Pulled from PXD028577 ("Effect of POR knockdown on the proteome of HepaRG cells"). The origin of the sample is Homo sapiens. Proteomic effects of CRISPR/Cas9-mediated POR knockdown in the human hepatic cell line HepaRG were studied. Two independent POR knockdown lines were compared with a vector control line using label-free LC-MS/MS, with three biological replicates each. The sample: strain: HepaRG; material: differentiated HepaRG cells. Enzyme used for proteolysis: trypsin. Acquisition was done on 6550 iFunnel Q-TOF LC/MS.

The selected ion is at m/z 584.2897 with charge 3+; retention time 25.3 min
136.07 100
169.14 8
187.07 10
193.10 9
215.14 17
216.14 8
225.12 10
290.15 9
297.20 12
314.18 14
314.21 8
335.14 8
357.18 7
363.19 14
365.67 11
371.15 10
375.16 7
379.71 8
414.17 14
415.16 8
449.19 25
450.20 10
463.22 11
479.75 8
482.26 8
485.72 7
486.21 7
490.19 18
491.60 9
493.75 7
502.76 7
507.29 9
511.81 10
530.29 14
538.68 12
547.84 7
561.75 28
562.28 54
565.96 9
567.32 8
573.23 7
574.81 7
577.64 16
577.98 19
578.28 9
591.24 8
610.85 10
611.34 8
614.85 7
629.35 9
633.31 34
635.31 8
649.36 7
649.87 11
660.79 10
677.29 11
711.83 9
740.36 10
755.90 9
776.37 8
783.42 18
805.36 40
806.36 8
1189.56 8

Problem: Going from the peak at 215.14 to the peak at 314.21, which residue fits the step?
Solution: The match is valine (V): gap 99.07, residue mass 99.07.

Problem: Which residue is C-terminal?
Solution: The residue is arginine (R).

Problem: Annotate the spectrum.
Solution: Y immonium = 136.07 | b2 = 215.14 | b3 = 314.21 | y2 = 335.14 | y6-H2O++ = 365.67 | DTPG internal = 371.15 | PGYG internal = 375.16 | y3 = 449.19 | PGYGD internal = 490.19 | y10++ = 561.75 | y4 = 562.28 | precursor-H2O+++ = 578.28 | b6-H2O = 611.34 | b6 = 629.35 | y5 = 633.31 | y12-H2O++ = 660.79 | b8 = 783.42 | y7 = 805.36 | b12 = 1189.56

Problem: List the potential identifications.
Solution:
  LTVVDTPGYGDAINC(+57.02)R (90%)

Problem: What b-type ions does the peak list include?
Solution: b2, b3, b6, b8 and b12.

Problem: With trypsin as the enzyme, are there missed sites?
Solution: No, none.

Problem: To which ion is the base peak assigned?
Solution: What appears at m/z 136.07 is Y immonium, namely the immonium ion of tyrosine.

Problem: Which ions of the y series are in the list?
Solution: y2, y3, y4, y5, y7 and y10.